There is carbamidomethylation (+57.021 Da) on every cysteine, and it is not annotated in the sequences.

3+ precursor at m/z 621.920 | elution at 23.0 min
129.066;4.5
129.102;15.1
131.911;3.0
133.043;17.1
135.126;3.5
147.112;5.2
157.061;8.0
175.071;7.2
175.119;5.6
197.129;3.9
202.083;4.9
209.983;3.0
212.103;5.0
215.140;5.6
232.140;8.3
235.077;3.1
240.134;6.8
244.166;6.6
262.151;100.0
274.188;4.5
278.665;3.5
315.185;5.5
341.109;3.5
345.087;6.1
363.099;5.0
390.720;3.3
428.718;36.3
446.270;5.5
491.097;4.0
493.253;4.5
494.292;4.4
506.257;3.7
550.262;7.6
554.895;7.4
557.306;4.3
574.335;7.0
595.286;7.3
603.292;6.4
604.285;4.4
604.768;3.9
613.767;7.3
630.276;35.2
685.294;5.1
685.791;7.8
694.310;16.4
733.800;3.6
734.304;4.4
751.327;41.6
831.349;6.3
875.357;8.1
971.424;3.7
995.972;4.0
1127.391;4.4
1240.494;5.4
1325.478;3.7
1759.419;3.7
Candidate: NSCNQCNEPRPEDSR picked at isotope +1
How sure: weak
Alternative assignments: N[Deamidated]SCNQCNEPRPEDSR, very weak
From protein: TATA-binding protein-associated factor 2N (TAF15, Q92804)
Protein positions: 374-388
Measured neutral mass: 1862.738 Da (M+1 peak)
Labelled peaks for the leading candidate: 262.15 [y2+], 751.33 [y12++], 428.72 [y7++], 630.28 [y10++], 133.04 [immonium C(cam)], 694.31 [y11++], 685.79 [y11-NH3++], 550.26 [y9++], 595.29 [internal PRPED], 831.35 [y13++], 345.09 [b3-NH3+], 175.12 [y1+], 685.29 [y11-H2O++], 202.08 [b2+]

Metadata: Source species: Homo sapiens. Conditions of this sample: material: cord blood-derived erythroid cells; method: label-free, Q Exactive. Digestion enzyme: trypsin. The spectra were recorded with HCD fragmentation.